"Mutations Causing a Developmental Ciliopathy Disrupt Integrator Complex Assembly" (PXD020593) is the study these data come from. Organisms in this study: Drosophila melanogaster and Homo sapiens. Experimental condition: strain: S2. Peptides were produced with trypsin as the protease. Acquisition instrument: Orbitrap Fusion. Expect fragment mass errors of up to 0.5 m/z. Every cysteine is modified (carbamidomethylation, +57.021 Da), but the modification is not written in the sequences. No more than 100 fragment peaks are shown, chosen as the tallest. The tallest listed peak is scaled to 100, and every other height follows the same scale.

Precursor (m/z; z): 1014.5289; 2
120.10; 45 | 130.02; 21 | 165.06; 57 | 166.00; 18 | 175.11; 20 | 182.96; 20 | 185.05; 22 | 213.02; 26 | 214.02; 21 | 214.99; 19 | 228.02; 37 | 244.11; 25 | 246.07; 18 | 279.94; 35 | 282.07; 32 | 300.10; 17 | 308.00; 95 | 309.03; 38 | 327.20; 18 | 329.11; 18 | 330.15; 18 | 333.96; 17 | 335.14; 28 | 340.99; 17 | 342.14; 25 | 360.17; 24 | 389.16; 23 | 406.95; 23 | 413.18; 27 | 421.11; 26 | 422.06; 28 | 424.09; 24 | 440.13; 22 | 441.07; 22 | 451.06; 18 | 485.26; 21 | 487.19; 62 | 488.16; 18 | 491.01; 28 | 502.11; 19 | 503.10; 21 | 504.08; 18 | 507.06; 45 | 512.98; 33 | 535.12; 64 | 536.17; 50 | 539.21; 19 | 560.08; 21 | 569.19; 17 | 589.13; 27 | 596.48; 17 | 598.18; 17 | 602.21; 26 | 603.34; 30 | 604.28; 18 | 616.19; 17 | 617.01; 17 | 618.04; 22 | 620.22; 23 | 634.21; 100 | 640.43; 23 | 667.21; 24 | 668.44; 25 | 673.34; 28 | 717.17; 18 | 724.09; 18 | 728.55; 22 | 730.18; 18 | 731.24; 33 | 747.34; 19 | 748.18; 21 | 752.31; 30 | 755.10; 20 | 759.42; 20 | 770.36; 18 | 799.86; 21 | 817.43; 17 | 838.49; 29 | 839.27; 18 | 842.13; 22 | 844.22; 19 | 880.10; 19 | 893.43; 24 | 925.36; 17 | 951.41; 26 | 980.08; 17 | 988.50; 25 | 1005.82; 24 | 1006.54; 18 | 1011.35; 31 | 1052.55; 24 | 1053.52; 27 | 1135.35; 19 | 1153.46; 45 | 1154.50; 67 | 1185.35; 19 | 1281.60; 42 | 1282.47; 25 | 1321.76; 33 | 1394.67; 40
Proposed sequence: FCLNVIQTTLSMLTASTK
Reliability: secure, 99%
Mods: only the fixed ones
Theoretical neutral mass: 2027.0431 Da
Explained intensity: 28%
Bond coverage: 12 of 17
Neutral mass: 2027.043 Da
Order taken from the database: F1-C2, S11-M12, T14-A15, S16-K18
Peaks accounted for: 130.02 y1-NH3; 279.94 a2; 308.00 b2; 335.14 y3; 389.16 y4-NH3; 421.11 b3; 507.06 y5; 535.12 b4; 616.19 b5-H2O; 620.22 y6; 634.21 b5; 730.18 b6-NH3; 747.34 b6; 838.49 y8; 951.41 y9; 1052.55 y10; 1153.46 y11; 1281.60 y12; 1282.47 y12 isotope; 1394.67 y13